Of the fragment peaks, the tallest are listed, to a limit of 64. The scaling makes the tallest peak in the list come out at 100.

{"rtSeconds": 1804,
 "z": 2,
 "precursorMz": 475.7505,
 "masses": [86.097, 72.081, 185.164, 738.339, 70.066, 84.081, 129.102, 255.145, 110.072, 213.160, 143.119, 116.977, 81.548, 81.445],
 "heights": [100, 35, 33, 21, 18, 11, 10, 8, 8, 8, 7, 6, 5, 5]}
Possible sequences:
1. IVSYDTPR (0.60)
Peaks accounted for: {"738.339": "y6", "213.160": "b2", "255.145": "y2-NH3", "185.164": "a2", "70.066": "P immonium", "72.081": "V immonium", "86.097": "L/I immonium"}

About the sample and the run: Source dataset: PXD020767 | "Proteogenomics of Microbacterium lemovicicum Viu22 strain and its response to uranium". Species of origin: Microbacterium sp. LEw-1055. Sample details: strain: Viu22. enzyme=trypsin. Instrument = Q Exactive HF.